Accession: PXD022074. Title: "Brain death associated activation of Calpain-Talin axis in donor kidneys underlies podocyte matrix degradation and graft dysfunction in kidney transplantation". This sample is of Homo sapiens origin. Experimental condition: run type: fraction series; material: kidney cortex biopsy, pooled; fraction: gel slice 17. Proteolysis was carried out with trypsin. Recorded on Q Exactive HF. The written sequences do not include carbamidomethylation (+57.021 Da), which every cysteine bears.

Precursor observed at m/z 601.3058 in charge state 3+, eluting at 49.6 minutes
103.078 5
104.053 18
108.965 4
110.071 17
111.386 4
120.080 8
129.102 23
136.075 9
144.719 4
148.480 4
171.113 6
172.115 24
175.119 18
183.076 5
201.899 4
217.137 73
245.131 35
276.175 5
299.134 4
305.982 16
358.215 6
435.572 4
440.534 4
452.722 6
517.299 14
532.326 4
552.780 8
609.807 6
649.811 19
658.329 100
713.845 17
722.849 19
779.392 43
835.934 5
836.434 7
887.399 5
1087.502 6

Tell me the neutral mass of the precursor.
First m/z − 1.00728, then × 3: 1800.896 Da.

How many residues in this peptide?
It contains 15 residues.

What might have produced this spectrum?
MLLEPNSITGNDWRR
Confidence: very high

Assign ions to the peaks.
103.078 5 ?
104.053 18 imm(M)
108.965 4 ?
110.071 17 ?
111.386 4 ?
120.080 8 ?
129.102 23 ?
136.075 9 ?
144.719 4 ?
148.480 4 ?
171.113 6 ?
172.115 24 ?
175.119 18 y1
183.076 5 ?
201.899 4 ?
217.137 73 a2
245.131 35 b2
276.175 5 ?
299.134 4 int(PNS)
305.982 16 ?
358.215 6 b3
435.572 4 ?
440.534 4 ?
452.722 6 y7++
517.299 14 y3
532.326 4 ?
552.780 8 y9++
609.807 6 y10++
649.811 19 y11-NH3++
658.329 100 y11++
713.845 17 y12-H2O++
722.849 19 y12++
779.392 43 y13++
835.934 5 y14++
836.434 7 y14++ isotope
887.399 5 ?
1087.502 6 ?

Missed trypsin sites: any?
Uncut after R14; total 1.

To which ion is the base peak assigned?
The peak at m/z 658.329 is the ion y11++, which here means the last 11 residues (PNSITGNDWRR), charge 2+.